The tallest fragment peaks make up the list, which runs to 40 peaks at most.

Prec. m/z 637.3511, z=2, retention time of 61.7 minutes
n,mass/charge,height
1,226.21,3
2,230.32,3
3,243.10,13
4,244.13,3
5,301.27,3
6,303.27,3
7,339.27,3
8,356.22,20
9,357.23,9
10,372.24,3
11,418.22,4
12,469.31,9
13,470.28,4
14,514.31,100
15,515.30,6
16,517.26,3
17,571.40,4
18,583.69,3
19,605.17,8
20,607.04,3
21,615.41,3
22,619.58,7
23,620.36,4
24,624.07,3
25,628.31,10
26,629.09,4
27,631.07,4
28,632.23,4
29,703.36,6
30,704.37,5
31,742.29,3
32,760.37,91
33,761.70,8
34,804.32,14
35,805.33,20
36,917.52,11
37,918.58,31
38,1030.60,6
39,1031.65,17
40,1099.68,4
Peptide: [TMT6plex]-AAATTDPLER
Estimated probability: 98%
Monoisotopic mass: 1272.6877 Da
Precursor mass error: -0.0 ppm
Matched intensity: 47%
Cleavages seen: 4 of 9
Protein match: Oxysterol-binding protein 9 (PAPYR_4376, A0ABQ8USB9)
Residues: 167-176
Species: Paratrimastix pyriformis
Residues whose order the peaks leave open: A3-D6, P7-E9
Assigned peaks: [(301.27, "b1+"), (372.24, "b2+"), (514.31, "y4+"), (515.30, "y4+ isotope"), (628.31, "precursor-H2O++"), (742.29, "b6-H2O+"), (760.37, "b6+"), (1099.68, "b9+")]

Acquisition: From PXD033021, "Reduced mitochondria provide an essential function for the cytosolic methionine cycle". Organism of origin: Paratrimastix pyriformis. Sample conditions: material: cells; tmt channels: differential centrifugation subcellular fractions (LOPIT). The peptides come from proteins digested with trypsin. The fragmentation method was CID, and the measurements were made on Orbitrap Fusion. Fragment tolerance: 0.5 m/z.